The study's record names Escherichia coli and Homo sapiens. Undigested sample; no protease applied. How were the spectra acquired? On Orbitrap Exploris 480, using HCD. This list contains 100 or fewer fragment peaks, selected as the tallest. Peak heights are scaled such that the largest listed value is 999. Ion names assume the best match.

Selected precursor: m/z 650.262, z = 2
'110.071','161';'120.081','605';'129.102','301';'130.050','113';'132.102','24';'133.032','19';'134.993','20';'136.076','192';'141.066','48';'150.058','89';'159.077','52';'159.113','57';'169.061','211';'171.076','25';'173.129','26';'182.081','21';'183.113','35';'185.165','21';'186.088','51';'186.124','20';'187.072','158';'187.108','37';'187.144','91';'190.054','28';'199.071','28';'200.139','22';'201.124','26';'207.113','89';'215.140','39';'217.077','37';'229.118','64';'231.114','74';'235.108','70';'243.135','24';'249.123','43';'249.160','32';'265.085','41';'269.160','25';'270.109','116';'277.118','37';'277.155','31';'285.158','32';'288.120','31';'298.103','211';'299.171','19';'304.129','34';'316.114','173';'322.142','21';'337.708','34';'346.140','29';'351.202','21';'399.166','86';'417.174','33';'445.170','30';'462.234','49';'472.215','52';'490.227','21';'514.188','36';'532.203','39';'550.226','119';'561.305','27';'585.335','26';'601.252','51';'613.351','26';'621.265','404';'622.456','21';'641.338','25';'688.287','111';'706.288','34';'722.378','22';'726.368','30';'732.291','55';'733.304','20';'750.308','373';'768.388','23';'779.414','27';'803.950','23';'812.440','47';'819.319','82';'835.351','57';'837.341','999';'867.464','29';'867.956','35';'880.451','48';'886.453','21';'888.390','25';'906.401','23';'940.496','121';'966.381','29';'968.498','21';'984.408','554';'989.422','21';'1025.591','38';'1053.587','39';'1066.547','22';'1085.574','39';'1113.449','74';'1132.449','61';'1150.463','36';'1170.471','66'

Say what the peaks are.
150.058 → y1 +M
265.085 → y2 +D
550.226 → y4 +RE
621.265 → y5 +A
837.341 → y7 +SE
984.408 → y8 +F
1113.449 → y9 +E
1170.471 → y10 +G
187.072 → b2 +EG
316.114 → b3 +E
906.401 → b8
1150.463 → b10 +ED
169.061 → b2-H2O
298.103 → b3-H2O
445.170 → b4-H2O
532.203 → b5-H2O
732.291 → b7-H2O
888.390 → b8-H2O
1132.449 → b10-H2O
159.077 → a2
288.120 → a3
207.113 → internal FS-CO
235.108 → internal FS
249.123 → internal EF-CO
277.118 → internal EF
472.215 → internal ARED
120.081 → imm F

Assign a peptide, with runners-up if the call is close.
EGEFSEAREDM, 99%

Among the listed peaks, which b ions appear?
b2, b3, b8 and b10.